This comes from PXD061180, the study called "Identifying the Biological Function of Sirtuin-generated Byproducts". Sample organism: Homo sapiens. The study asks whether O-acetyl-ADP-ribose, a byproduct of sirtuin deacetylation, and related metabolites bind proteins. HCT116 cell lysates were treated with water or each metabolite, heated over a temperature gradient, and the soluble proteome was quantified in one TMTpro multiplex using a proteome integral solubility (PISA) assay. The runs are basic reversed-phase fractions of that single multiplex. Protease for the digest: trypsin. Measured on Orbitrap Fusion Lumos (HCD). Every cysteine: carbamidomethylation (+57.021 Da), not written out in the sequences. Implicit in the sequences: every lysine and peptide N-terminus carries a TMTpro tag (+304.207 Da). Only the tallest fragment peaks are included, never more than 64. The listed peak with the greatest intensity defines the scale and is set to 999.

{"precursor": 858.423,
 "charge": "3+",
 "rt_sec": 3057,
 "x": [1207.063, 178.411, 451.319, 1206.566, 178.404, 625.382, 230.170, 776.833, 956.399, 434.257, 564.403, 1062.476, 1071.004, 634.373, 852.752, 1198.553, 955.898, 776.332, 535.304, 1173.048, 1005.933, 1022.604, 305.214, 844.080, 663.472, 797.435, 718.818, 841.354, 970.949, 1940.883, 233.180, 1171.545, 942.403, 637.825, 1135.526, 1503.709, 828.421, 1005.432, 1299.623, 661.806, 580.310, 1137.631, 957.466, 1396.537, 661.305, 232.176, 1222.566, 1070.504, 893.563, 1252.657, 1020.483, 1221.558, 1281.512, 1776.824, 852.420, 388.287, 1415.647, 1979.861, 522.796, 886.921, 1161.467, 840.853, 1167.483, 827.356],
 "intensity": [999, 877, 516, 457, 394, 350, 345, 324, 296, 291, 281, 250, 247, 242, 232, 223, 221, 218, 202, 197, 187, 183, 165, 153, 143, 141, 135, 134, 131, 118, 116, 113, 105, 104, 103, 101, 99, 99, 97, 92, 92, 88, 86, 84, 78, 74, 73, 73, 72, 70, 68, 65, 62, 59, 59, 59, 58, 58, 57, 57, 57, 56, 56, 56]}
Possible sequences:
* ETVYCLNDDDETEVLK and a sodium ion in place of a proton (+21.982 Da), position not fixed by the fragments, 0.90
Interpreted peaks:
451.319	y1
434.257	b1
564.403	y2
634.373	b3
852.752	parent-17^3+
535.304	b2
1022.604	y6
305.214	cleaved tag
663.472	y3
797.435	b4
637.825	y8^2+
1503.709	y10
1299.623	b8
1137.631	y7
957.466	b5
1070.504	y15^2+
893.563	y5
1776.824	y12
852.420	parent-18^3+